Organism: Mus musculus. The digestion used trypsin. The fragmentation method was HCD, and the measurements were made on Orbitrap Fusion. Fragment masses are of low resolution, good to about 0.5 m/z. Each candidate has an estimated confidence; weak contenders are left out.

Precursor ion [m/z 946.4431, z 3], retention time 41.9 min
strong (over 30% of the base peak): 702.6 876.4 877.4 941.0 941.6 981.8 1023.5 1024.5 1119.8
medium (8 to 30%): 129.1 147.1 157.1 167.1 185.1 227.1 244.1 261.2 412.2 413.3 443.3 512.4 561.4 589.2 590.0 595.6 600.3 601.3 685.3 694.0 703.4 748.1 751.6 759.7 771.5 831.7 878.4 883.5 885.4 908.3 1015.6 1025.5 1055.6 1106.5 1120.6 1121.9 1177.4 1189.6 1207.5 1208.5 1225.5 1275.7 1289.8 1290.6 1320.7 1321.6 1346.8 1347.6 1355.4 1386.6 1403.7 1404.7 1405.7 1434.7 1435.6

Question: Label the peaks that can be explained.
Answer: 129.1 = a1 or y1-H2O, 147.1 = y1, 244.1 = y2-NH3, 261.2 = y2, 443.3 = y7²⁺, 512.4 = b8²⁺, 561.4 = b4, 600.3 = y5, 601.3 = y5 iso1, 702.6 = y11²⁺, 759.7 = y19³⁺ or y12²⁺, 876.4 = b7, 877.4 = b7 iso1, 885.4 = y7, 908.3 = y15²⁺, 981.8 = y16²⁺, 1023.5 = b8, 1024.5 = b8 iso1, 1119.8 = b18²⁺, 1177.4 = y9, 1189.6 = b10-H2O, 1207.5 = b10, 1208.5 = b10 iso1, 1320.7 = b11, 1386.6 = y11-NH3, 1403.7 = y11, 1404.7 = y11 iso1, 1434.7 = b12

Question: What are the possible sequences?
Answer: RQFEAEDFPSLNPEYEREPNQNK
How sure: confident

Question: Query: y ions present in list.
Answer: y1, y2, y5, y7, y9, y11, y15 and y16.

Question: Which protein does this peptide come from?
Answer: Vasculin (Gpbp1, Q6NXH3), residues 130 to 152 (not unique: other genes encoding it, 1).

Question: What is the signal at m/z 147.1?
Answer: The signal at m/z 147.1 is annotated y1: the last residue (K), charge 1+.